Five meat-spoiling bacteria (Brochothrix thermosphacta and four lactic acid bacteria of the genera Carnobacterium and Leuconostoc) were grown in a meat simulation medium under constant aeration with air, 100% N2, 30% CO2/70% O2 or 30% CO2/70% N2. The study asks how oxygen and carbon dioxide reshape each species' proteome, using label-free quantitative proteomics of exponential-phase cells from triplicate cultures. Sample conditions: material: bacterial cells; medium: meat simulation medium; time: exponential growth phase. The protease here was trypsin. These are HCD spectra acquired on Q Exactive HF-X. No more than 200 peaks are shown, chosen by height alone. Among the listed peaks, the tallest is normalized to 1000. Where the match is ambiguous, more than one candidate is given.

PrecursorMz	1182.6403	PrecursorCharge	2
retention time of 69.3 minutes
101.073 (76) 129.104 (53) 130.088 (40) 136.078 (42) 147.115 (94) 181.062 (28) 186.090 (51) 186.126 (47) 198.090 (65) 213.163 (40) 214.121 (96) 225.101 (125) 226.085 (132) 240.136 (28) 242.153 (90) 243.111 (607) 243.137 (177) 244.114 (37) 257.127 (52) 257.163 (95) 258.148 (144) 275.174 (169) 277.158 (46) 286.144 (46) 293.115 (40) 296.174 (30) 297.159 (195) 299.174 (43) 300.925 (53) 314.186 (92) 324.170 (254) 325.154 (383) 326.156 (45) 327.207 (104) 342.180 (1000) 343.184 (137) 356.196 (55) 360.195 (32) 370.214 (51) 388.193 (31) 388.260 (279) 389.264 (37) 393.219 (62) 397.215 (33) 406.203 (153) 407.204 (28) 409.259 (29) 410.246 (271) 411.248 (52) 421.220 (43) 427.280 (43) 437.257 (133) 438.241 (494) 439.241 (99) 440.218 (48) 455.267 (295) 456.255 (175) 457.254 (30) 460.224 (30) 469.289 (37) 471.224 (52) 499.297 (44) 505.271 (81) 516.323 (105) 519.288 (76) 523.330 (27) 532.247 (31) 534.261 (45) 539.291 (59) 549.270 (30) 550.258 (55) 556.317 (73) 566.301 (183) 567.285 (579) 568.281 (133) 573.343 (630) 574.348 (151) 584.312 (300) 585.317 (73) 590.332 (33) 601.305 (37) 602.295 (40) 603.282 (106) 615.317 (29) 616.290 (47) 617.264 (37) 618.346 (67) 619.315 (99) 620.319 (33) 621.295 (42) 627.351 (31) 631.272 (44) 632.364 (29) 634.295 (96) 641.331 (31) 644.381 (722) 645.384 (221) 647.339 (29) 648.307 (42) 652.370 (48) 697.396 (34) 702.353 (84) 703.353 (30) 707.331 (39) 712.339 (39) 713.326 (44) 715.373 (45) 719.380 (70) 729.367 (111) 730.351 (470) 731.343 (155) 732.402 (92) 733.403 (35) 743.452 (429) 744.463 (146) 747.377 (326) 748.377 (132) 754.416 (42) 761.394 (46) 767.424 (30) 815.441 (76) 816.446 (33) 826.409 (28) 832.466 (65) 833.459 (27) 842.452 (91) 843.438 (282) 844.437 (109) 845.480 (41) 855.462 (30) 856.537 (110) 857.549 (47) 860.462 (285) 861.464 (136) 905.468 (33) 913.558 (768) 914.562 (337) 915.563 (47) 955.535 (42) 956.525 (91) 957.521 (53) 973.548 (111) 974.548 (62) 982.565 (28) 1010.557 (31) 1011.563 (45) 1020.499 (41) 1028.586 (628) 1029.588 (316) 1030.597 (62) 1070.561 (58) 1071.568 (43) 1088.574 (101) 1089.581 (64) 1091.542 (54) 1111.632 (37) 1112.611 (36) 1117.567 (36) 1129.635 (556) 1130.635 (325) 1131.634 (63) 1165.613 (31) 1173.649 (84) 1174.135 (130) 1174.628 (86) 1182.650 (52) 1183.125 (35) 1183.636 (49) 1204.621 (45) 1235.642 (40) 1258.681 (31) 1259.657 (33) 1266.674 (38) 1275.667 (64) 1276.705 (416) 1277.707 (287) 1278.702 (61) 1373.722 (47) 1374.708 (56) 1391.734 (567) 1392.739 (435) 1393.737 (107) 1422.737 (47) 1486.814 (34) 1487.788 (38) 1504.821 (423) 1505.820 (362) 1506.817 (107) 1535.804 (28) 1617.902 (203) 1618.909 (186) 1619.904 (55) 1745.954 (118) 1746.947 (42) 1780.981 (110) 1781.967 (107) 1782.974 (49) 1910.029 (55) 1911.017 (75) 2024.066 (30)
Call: QNVIEYLLDFTN(deam)GIVAGQLQK
Confidence: 99%
Other contenders: nothing close
Modified residues: deamidation on N12
Formula: C107H170N26O34
Monoisotopic mass: 2363.2373 Da
Matched intensity: 80%
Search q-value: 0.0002
Protein: ATP synthase subunit a (atpB, A0A9Q3XSY5)
Position in protein: 49-69
Measured neutral mass: 2363.266 Da
Assignments: 342.180 b3+, 913.558 y9+, 644.381 y6+, 573.343 y5+, 1028.586 y10+, 243.111 b2+, 567.285 b5-NH3+, 1391.734 y13+, 1129.635 y11+, 438.241 b4-NH3+, 730.351 b6-NH3+, 1392.739 y13+ M+1, 743.452 y7+, 1504.821 y14+, 1276.705 y12+, 325.154 b3-NH3+, 1505.820 y14+ M+1, 914.562 y9+ M+1, 747.377 b6+, 1130.635 y11+ M+1, 1029.588 y10+ M+1, 584.312 b5+, 455.267 b4+, 1277.707 y12+ M+1, 860.462 b7+, 843.438 b7-NH3+, 388.260 y3+, 324.170 b3-H2O+, 645.384 y6+ M+1, 1617.902 y15+, 1618.909 y15+ M+1, 566.301 b5-H2O+, 243.137 internal IE, 275.174 y2+, 406.203 internal IEY, 574.348 y5+ M+1, 258.148 y2-NH3+, 343.184 b3+ M+1, 861.464 b7+ M+1, 437.257 b4-H2O+, 226.085 b2-NH3+, 748.377 b6+ M+1, 1174.135 precursor-NH3++, 225.101 b2-H2O+, 729.367 b6-H2O+, 973.548 b8+, 856.537 y8+, 1780.981 y16+, 844.437 b7-NH3+ M+1, 1393.737 y13+ M+2, 1506.817 y14+ M+2, 516.323 y4+, 327.207 internal NVI, 1088.574 b9+, 439.241 b4-NH3+ M+1, 214.121 internal NV, 257.163 y2-H2O+, 147.115 y1+, 314.186 a3+, 956.525 b8-NH3+, 842.452 b7-H2O+, 242.153 internal QL, 1174.628 precursor-NH3++ M+1, 505.271 internal VIEY, 101.073 a1+, 519.288 internal IEYL, 1911.017 y17+ M+1, 585.317 b5+ M+1, 556.317 y5-NH3+, 719.380 a6+, 832.466 a7+, 1089.581 b9+ M+1, 1131.634 y11+ M+2, 974.548 b8+ M+1, 1030.597 y10+ M+2, 1278.702 y12+ M+2, 1070.561 b9-H2O+, 1374.708 y13-NH3+, 356.196 internal VAGQ, 1910.029 y17+, 1619.904 y15+ M+2, 129.104 y1-H2O+, 957.521 b8-NH3+ M+1, 257.127 internal AGQ, 370.214 internal QLQ, 186.090 internal GQ, 915.563 y9+ M+2, 186.126 internal NV-CO, 1373.722 y13-H2O+, 277.158 internal YL, 286.144 internal N(deam)GI, 326.156 b3-NH3+ M+1, 1011.563 y10-NH3+, 499.297 y4-NH3+, 299.174 internal GQL, 1071.568 b9-H2O+ M+1, 955.535 b8-H2O+, 136.078 immonium Y, 213.163 internal VI, 1235.642 b10+, 130.088 y1-NH3+, 293.115 internal EY, 1487.788 y14-NH3+, 1111.632 y11-H2O+, 244.114 b2+ M+1, 389.264 y3+ M+1, 1112.611 y11-NH3+, 1486.814 y14-H2O+, 627.351 y6-NH3+, 388.193 internal IEY-H2O, 407.204 internal IEY M+1